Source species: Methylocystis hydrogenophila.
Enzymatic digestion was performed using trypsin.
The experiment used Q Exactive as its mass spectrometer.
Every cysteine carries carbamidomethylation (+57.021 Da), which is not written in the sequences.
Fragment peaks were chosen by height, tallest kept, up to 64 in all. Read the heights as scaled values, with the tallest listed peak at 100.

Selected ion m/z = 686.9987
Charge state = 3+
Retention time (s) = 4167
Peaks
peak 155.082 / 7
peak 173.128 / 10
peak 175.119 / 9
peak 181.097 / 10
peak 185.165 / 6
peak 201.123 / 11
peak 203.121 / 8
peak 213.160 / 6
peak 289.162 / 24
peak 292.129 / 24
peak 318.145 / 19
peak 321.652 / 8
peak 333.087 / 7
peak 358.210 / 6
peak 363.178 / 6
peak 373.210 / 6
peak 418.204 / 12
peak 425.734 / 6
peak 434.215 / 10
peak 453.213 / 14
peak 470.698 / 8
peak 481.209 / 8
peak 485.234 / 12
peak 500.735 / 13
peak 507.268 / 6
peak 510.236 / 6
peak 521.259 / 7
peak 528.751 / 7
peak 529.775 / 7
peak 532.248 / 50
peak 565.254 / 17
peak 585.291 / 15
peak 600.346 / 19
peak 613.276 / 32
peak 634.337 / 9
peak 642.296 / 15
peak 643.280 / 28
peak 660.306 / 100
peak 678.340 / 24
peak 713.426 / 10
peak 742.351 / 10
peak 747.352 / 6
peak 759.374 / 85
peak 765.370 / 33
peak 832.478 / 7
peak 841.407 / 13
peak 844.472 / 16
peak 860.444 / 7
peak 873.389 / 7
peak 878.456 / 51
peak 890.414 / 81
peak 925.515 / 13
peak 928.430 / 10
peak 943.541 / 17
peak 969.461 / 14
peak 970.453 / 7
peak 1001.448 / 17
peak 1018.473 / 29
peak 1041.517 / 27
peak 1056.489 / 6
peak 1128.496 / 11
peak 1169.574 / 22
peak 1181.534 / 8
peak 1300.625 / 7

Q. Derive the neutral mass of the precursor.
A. Using (m/z − 1.00728) × 3, the mass is 2057.974 Da.

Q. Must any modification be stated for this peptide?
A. No, none.

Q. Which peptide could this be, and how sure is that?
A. LSPGHAAMLYQMVQNEGGR [near certain, 99%]

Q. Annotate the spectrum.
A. 175.119 is y_1; 289.162 is y_3; 418.204 is y_4; 532.248 is y_5; 660.306 is y_6; 759.374 is y_7; 890.414 is y_8; 1018.473 is y_9; 1181.534 is y_10; 201.123 is b_2; 765.370 is b_8; 878.456 is b_9; 1041.517 is b_10; 521.259 is b_10 2+; 1169.574 is b_11; 585.291 is b_11 2+; 1300.625 is b_12; 642.296 is y_6-H2O; 643.280 is y_6-NH3; 321.652 is y_6-H2O 2+; 742.351 is y_7-NH3; 873.389 is y_8-NH3; 1001.448 is y_9-NH3; 500.735 is y_9-H2O 2+; 860.444 is b_9-H2O; 173.128 is a_2; 155.082 is int. PG; 292.129 is int. YQ; 363.178 is int. PGHA; 434.215 is int. PGHAA; 565.254 is int. PGHAAM

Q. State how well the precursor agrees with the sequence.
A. Referenced to the computed m/z of 686.9998, the error is -1.6 ppm.

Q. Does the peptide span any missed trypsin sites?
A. Missed sites: 0.

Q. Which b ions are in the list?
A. b2, b8, b9, b10, b11 and b12.